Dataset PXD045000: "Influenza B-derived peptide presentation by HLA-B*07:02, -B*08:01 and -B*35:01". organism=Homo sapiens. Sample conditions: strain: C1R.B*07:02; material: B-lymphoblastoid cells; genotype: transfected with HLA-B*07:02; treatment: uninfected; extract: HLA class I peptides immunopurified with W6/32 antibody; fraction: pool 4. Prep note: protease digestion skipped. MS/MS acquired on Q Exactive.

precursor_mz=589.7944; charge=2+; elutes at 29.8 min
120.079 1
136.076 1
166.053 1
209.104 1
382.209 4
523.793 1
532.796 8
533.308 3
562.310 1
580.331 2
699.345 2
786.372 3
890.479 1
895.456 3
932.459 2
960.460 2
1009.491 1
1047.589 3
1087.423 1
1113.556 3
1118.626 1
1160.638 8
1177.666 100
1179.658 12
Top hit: RPDDSKNFSI, 0.60; anything else, 0.40
Measured neutral mass: 1177.574 Da
Explained peaks:
Imm-F: 120.08
b6: 699.35
a8: 932.46
b8: 960.46